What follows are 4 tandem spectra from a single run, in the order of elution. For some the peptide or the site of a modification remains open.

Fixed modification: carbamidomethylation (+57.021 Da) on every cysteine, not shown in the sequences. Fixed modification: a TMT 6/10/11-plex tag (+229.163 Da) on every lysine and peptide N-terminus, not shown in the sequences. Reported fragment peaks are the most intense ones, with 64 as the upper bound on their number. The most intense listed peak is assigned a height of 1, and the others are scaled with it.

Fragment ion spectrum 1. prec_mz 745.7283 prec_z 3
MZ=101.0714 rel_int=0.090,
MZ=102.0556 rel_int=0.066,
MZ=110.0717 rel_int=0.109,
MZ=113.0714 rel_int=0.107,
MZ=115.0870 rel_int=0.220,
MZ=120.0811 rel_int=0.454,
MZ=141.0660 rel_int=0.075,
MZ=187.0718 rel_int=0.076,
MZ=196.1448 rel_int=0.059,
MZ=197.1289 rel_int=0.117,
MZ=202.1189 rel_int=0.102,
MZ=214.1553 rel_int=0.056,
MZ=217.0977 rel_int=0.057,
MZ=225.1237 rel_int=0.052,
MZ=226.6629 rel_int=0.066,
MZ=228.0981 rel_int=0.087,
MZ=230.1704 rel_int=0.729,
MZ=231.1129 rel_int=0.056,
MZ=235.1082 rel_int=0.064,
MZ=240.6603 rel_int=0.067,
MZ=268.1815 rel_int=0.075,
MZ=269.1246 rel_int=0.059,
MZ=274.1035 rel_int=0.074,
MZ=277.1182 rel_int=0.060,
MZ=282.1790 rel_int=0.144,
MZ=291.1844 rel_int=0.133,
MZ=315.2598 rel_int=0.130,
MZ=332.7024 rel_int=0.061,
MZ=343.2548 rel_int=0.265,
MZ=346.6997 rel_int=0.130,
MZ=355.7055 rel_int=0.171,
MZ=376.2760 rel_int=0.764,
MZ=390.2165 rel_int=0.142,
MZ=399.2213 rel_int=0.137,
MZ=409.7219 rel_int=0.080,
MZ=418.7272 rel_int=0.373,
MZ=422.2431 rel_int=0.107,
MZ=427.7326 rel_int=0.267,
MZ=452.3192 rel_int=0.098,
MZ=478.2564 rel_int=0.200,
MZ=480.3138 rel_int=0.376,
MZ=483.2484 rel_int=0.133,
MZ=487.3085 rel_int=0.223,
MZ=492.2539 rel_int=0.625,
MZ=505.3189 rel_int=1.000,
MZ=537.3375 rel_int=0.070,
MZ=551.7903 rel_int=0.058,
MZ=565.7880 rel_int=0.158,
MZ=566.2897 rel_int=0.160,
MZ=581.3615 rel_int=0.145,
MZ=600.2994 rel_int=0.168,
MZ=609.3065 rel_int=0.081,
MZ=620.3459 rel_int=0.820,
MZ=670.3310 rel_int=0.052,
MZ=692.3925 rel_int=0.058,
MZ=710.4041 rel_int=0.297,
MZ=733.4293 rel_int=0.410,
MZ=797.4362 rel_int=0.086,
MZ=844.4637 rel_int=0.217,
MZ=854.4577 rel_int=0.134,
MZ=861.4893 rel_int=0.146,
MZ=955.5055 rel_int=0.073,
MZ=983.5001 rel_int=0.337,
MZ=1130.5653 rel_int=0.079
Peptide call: LHTESGEFSRQ[Deamidated]LDEK
Estimated confidence: 50%
Close rivals: LHTESGEFSRQLDEK with an M+1 precursor (confidence 40%)
A deamidated peptide is hard to tell from a heavier isotope of the unmodified one.
Protein's organism: Mus musculus
Interpreted peaks, assuming the first: 376.2760: y1, 505.3189: y2, 620.3459: y3, 733.4293: y4, 343.2548: b1, 480.3138: b2, 240.6603: b2++, 581.3615: b3, 291.1844: b3++, 710.4041: b4, 355.7055: b4++, 797.4362: b5, 399.2213: b5++, 854.4577: b6, 427.7326: b6++, 983.5001: b7, 492.2539: b7++, 1130.5653: b8, 565.7880: b8++, 609.3065: b9++, 487.3085: y2-H2O, 844.4637: y5-H2O, 282.1790: b3-H2O++, 692.3925: b4-H2O, 346.6997: b4-H2O++, 390.2165: b5-H2O++, 418.7272: b6-H2O++, 483.2484: b7-H2O++, 600.2994: b9-H2O++, 315.2598: a1, 452.3192: a2, 955.5055: a7, 187.0718: int. GE, 217.0977: int. FS-H2O, 235.1082: int. FS, 274.1035: int. ESG, 277.1182: int. EF, 102.0556: Imm-E, 110.0717: Imm-H, 120.0811: Imm-F, 230.1704: tag ion, 566.2897: b8++ isotope

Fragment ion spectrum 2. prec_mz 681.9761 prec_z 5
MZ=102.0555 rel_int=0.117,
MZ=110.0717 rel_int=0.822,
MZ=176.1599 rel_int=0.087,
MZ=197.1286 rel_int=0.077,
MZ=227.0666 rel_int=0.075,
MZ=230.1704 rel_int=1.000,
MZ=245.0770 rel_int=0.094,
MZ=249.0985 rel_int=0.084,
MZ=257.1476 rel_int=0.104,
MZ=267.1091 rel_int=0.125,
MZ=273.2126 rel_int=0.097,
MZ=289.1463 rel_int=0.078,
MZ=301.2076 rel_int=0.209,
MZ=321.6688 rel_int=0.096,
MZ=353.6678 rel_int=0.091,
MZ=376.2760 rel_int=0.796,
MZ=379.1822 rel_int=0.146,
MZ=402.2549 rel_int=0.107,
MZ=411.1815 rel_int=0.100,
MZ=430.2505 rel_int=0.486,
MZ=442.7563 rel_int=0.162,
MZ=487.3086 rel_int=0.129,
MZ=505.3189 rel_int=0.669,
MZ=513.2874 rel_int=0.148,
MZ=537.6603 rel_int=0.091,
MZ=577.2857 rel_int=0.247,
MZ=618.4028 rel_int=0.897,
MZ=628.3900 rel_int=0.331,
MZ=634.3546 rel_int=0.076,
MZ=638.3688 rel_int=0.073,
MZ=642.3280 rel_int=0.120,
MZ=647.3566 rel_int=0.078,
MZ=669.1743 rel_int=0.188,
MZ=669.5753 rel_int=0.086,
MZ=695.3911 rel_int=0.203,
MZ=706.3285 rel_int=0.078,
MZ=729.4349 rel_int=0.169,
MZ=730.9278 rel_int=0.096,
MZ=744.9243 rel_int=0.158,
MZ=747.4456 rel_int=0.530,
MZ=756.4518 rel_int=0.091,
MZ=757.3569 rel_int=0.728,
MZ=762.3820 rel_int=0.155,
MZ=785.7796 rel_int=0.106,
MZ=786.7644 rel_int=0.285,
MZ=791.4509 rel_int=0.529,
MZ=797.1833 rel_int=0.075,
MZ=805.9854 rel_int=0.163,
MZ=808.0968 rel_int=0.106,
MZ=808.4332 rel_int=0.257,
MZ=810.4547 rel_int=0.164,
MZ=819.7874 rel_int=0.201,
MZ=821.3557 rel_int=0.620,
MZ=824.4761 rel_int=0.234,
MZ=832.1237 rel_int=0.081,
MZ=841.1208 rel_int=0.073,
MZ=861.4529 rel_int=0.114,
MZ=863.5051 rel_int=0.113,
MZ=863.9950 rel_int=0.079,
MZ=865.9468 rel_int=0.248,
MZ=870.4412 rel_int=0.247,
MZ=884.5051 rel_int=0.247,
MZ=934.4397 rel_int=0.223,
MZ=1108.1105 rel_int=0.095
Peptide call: AEM[Oxidation]EDLVSSKDDVGKNVHELEK with an M+1 precursor
Estimated confidence: 99%
Protein's organism: Mus musculus
Interpreted peaks: 376.2760: y1, 505.3189: y2, 618.4028: y3, 747.4456: y4, 884.5051: y5, 442.7563: y5++, 756.4518: y9++, 805.9854: y10++, 537.6603: y10+++, 863.5051: y11++, 791.4509: y15+++, 824.4761: y16+++, 301.2076: b1, 430.2505: b2, 577.2857: b3, 706.3285: b4, 821.3557: b5, 934.4397: b6, 808.0968: b16+++, 841.1208: b17+++, 487.3086: y2-H2O, 729.4349: y4-H2O, 513.2874: b3-CH4SO, 642.3280: b4-CH4SO, 757.3569: b5-CH4SO, 870.4412: b6-CH4SO, 273.2126: a1, 402.2549: a2, 227.0666: int. ED-H2O, 245.0770: int. ED, 249.0985: int. HE-H2O, 267.1091: int. HE, 647.3566: int. SSKD, 102.0555: Imm-E, 110.0717: Imm-H, 230.1704: tag ion, 808.4332: b16+++ isotope

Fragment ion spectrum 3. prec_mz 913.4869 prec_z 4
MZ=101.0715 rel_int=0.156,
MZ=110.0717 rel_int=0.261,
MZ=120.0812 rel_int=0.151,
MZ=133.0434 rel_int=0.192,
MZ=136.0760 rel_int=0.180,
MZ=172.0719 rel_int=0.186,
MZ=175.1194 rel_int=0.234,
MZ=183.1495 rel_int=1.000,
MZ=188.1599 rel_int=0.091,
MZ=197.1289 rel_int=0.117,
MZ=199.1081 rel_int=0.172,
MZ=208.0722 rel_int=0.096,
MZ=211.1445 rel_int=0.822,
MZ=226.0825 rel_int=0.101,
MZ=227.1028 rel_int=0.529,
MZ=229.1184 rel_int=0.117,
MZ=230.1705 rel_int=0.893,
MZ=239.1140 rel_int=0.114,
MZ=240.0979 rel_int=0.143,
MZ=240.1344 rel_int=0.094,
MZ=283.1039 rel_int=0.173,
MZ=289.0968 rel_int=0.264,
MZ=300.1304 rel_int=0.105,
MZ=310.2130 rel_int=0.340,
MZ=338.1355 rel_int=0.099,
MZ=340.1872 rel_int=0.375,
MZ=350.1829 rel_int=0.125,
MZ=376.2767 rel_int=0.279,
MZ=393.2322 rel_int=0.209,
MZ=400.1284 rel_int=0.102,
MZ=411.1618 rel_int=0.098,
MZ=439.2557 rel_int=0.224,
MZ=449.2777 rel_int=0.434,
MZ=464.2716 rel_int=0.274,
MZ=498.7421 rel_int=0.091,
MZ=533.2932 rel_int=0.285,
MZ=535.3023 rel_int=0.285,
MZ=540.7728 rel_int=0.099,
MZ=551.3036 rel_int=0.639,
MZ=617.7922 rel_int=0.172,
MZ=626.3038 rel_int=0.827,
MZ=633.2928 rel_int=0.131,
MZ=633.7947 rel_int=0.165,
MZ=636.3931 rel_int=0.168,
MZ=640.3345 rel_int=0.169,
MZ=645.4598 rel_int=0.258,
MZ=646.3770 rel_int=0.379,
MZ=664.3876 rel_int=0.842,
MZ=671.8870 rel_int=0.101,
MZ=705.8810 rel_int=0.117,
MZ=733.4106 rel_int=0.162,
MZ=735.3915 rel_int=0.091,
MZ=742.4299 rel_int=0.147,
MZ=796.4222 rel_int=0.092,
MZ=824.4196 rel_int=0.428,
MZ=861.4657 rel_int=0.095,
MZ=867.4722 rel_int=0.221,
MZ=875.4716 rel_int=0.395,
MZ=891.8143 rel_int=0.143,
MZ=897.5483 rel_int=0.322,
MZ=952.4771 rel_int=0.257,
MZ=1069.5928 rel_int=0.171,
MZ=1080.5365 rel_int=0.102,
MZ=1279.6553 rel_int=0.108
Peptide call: YASICQQNGIVPIVEPEILP[Oxidation]DGDHDLKR
Estimated confidence: 35%
Interpreted peaks: 175.1194: y1, 645.4598: y3, 897.5483: y5, 449.2777: y5++, 1069.5928: y7, 535.3023: y7++, 705.8810: y10++, 875.4716: y13++, 393.2322: b1, 464.2716: b2, 551.3036: b3, 664.3876: b4, 824.4196: b5, 952.4771: b6, 1080.5365: b7, 1279.6553: y9-H2O, 640.3345: y9-H2O++, 533.2932: b3-H2O, 646.3770: b4-H2O, 636.3931: a4, 796.4222: a5, 300.1304: int. QNG, 310.2130: int. IVP, 340.1872: int. PEI, 439.2557: int. PIVE, 101.0715: Imm-Q, 110.0717: Imm-H, 133.0434: Imm-C(cam), 136.0760: Imm-Y, 230.1705: tag ion

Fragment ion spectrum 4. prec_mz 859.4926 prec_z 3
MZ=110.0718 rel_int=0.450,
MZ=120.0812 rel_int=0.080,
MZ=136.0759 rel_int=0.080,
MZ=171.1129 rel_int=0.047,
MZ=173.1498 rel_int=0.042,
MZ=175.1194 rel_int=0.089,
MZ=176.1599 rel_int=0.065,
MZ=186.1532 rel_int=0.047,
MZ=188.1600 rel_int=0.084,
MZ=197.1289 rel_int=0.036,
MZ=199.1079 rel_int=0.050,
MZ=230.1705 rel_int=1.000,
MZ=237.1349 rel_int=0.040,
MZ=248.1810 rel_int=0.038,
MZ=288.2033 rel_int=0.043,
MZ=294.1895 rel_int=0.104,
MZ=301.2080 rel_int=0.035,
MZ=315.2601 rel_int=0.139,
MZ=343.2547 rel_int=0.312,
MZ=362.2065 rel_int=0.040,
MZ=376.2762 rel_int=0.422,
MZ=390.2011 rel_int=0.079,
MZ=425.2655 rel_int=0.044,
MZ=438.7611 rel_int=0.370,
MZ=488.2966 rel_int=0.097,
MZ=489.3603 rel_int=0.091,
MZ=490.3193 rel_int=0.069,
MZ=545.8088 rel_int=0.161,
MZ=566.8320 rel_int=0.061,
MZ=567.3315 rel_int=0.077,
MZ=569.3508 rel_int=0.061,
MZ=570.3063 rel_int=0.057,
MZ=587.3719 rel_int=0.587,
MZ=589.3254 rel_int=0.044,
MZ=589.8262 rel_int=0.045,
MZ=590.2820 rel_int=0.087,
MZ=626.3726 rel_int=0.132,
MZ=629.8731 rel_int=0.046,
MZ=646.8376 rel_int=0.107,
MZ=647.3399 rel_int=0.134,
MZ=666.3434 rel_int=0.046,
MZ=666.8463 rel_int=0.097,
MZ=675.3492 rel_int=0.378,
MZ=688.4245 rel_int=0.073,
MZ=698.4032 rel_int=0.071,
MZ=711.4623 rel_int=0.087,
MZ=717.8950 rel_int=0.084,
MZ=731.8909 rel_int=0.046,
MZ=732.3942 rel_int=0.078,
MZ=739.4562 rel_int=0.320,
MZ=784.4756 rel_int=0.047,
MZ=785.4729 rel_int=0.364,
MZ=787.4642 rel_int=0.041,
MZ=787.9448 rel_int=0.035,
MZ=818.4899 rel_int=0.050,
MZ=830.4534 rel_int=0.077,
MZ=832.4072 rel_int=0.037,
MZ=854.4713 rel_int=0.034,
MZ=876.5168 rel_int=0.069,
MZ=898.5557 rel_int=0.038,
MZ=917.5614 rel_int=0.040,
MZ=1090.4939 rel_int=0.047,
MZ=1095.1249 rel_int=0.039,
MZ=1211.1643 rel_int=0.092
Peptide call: IPEGIHVDSDGLITIPTPNK with an M+2 precursor
Estimated confidence: 99%
Protein's organism: Mus musculus
Interpreted peaks: 376.2762: y1, 490.3193: y2, 587.3719: y3, 294.1895: y3++, 688.4245: y4, 785.4729: y5, 898.5557: y6, 343.2547: b1, 569.3508: b3, 626.3726: b4, 739.4562: b5, 876.5168: b6, 438.7611: b6++, 488.2966: b7++, 545.8088: b8++, 589.3254: b9++, 646.8376: b10++, 675.3492: b11++, 731.8909: b12++, 666.3434: b11-H2O++, 315.2601: a1, 711.4623: a5, 171.1129: int. GI, 199.1079: int. PT, 237.1349: int. HV, 110.0718: Imm-H, 230.1705: tag ion, 589.8262: b9++ isotope, 647.3399: b10++ isotope, 666.8463: b11-H2O++ isotope, 732.3942: b12++ isotope

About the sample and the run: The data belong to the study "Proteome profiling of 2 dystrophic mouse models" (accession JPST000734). Organism: Mus musculus. Proteome profiling of tibialis anterior muscle from wild-type C57BL/6 mice and two dystrophin-deficient Duchenne muscular dystrophy models (mdx and mdx52) at three ages, with three mice per group. Each age was analysed as one TMT10 set containing all three genotypes, then fractionated by peptide isoelectric focusing. Cleavage enzyme: trypsin. The instrument was Q Exactive, and the fragmentation method was HCD.